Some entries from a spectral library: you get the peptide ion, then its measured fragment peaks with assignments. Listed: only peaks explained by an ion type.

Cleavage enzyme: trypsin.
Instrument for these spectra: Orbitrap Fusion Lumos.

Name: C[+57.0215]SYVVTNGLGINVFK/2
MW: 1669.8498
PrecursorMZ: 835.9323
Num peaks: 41
120.080 27 immonium F
129.102 40 y1-H2O+
130.085 26 y1-NH3+
133.043 105 a1+
136.075 348 immonium Y
147.113 67 y1+
201.123 29 internal VT
214.118 42 internal NV
220.075 187 a2+
223.107 33 internal SY-CO
230.059 219 b2-H2O+
235.144 120 internal YV-CO
248.069 372 b2+
251.102 59 internal SY
263.138 76 internal YV
273.118 41 internal TNG
276.169 33 y2-H2O+
285.155 81 internal NGL
294.181 208 y2+
350.169 87 internal SYV
383.136 97 a3+
384.223 69 internal GINV
393.122 861 b3-H2O+
411.132 999 b3+
482.206 175 a4+
490.264 58 y4-NH3+
492.189 55 b4-H2O+
507.294 309 y4+
510.201 238 b4+
620.375 73 y5+
677.397 256 y6+
790.481 68 y7+
847.502 253 y8+
944.515 61 y9-NH3+
961.546 182 y9+
1044.572 83 y10-H2O+
1062.591 591 y10+
1144.627 58 y11-NH3+
1161.659 529 y11+
1260.727 189 y12+
1423.789 67 y13+
Assignment confidence: 99%

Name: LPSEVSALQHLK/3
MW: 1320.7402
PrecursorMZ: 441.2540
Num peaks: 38
110.071 187 immonium H
129.102 117 y1-H2O+
130.086 95 y1-NH3+
147.112 150 y1+
157.097 168 internal PS-CO
167.081 99 internal PS-H2O
183.149 166 a2+
185.092 205 internal PS
189.087 212 internal SE-CO
211.144 126 b2+
217.082 433 internal SE
223.156 65 internal HL-CO
251.150 174 internal HL
260.197 170 y2+
266.124 85 internal QH
296.124 277 internal PSE-H2O
298.140 54 internal SEV-H2O
314.134 439 internal PSE
316.149 75 internal SEV
371.229 50 internal VSAL
397.256 420 y3+
413.202 236 internal PSEV
427.217 134 b4+
492.294 73 internal LQHL
500.232 82 internal PSEVS
507.304 168 y4-H2O+
525.316 344 y4+
571.270 128 internal PSEVSA
595.305 63 b6-H2O+
638.399 498 y5+
684.354 71 b7+
709.435 409 y6+
796.466 999 y7+
895.536 435 y8+
1006.570 99 y9-H2O+
1024.573 145 y9+
1111.610 500 y10+
1208.661 490 y11+
Assignment confidence: 99%

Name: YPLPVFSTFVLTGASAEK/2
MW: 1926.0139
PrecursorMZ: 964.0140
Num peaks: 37
120.080 70 immonium F
129.102 84 y1-H2O+
130.086 50 y1-NH3+
136.076 296 immonium Y
147.112 109 y1+
159.076 61 internal TG
169.133 460 internal PV-CO
183.148 150 internal PL-CO
197.128 391 internal PV
211.144 190 internal PL
233.128 715 a2+
258.145 70 y2-H2O+
261.123 999 b2+
276.155 73 y2+
310.214 40 internal LPV
344.197 256 internal PVF
347.192 158 y3+
356.197 48 b3-H2O+
374.208 237 b3+
431.227 75 internal PVFS
434.222 256 y4+
471.262 42 b4+
505.261 123 y5+
554.330 51 internal PLPVF
562.282 362 y6+
663.329 462 y7+
679.345 123 y13++
759.392 42 y8-NH3+
776.413 701 y8+
875.478 273 y9+
1022.547 194 y10+
1052.535 48 b9+
1123.602 193 y11+
1151.605 53 b10+
1210.631 380 y12+
1357.696 450 y13+
1553.814 239 y15+
Assignment confidence: 99%

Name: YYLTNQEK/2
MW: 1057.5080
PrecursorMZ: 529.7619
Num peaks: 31
129.102 51 y1-H2O+
130.086 14 y1-NH3+
136.076 999 immonium Y
147.113 32 y1+
215.138 12 internal LT
216.098 11 internal TN
243.108 39 internal NQ
258.108 18 internal QE
258.143 23 y2-H2O+
276.153 42 y2+
299.138 770 a2+
327.133 171 b2+
329.183 11 internal LTN
344.154 25 internal TNQ
372.150 18 internal NQE
386.201 40 y3-H2O+
387.186 41 y3-NH3+
404.213 42 y3+
440.219 10 b3+
457.240 27 internal LTNQ
473.198 22 internal TNQE
501.228 31 y4-NH3+
518.258 139 y4+
601.290 13 y5-H2O+
602.276 48 y5-NH3+
619.303 331 y5+
714.372 88 y6-H2O+
732.388 712 y6+
877.439 24 y7-H2O+
878.432 15 y7-NH3+
895.448 209 y7+
Assignment confidence: 99%

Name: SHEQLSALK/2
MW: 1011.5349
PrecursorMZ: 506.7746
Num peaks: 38
110.071 108 immonium H
129.102 273 y1-H2O+
130.086 260 y1-NH3+
147.112 404 y1+
197.103 209 a2+
207.087 55 b2-H2O+
225.098 999 b2+
240.097 26 internal EQ-H2O
242.186 36 y2-H2O+
249.097 27 internal HE-H2O
258.107 49 internal EQ
260.196 189 y2+
267.108 40 internal HE
331.233 91 y3+
332.656 25 b6-H2O++
336.130 46 b3-H2O+
354.139 261 b3+
418.266 156 y4+
482.198 190 b4+
497.769 99 prec-H2O++
498.261 46 prec-NH3++
531.350 121 y5+
567.290 39 a5+
577.272 39 b5-H2O+
595.283 184 b5+
641.399 36 y6-H2O+
642.385 84 y6-NH3+
659.408 190 y6+
664.302 147 b6-H2O+
682.309 104 b6+
725.353 45 a7+
735.336 308 b7-H2O+
753.347 233 b7+
770.436 133 y7-H2O+
788.450 775 y7+
848.421 42 b8-H2O+
866.435 50 b8+
925.509 565 y8+
Assignment confidence: 99%